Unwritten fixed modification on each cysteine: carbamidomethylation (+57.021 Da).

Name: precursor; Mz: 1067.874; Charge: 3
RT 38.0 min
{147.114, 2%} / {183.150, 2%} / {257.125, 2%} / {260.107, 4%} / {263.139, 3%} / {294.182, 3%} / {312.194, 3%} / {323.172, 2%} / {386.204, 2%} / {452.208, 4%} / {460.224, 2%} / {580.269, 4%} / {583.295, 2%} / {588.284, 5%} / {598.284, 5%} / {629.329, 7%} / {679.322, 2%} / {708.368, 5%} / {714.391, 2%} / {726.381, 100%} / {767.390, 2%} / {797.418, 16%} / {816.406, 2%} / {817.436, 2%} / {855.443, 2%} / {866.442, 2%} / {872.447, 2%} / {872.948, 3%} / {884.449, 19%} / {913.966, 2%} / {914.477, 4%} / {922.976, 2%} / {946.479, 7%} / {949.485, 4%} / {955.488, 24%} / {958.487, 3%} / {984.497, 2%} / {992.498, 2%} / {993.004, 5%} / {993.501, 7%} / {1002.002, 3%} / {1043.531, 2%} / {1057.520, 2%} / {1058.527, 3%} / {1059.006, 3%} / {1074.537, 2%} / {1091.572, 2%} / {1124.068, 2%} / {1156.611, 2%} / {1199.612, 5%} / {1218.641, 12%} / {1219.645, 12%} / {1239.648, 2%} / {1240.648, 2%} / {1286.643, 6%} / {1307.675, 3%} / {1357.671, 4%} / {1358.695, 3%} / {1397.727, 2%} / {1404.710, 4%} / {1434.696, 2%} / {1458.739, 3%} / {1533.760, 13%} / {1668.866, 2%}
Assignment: VTMQQPAVHVQGQEPLTASMLASAPPQEQK
Conf.: confident
Competing matches: none found
PTMs: none
Elemental formula: C137H225N39O45S2
Theoretical neutral mass: 3200.5958 Da
Backbone bonds with an ion: 17 of 29
From protein: Polyadenylate-binding protein 1 (PABPC1, P11940)
Organism: Homo sapiens
Neutral mass: 3200.600 Da
Fragment assignments: 147.114: y1, 629.329: y5, 726.381: y6, 797.418: y7, 884.449: y8, 955.488: y9, 1199.612: y11, 1286.643: y12, 1357.671: y13, 1458.739: y14, 1668.866: y16, 1307.675: y25^2+, 460.224: b4, 588.284: b5, 855.443: b8, 992.498: b9, 1091.572: b10, 1404.710: b13, 1533.760: b14, 767.390: b14^2+, 872.447: b16^2+, 922.976: b17^2+, 958.487: b18^2+, 1002.002: b19^2+, 1124.068: b21^2+, 386.204: y3-18, 708.368: y6-18, 866.442: y8-18, 1074.537: b10-17, 913.966: b17-18^2+, 949.485: b18-18^2+, 993.004: b19-18^2+, 993.501: b19-17^2+, 1058.527: b20-18^2+, 1059.006: b20-17^2+, 257.125: int QQ, 260.107: int MQ, 294.182: int PLT-18, 312.194: int PLT, 323.172: int PPQ, 872.948: b16^2+ isotope

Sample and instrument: Sample origin: Homo sapiens. Fragmented by HCD.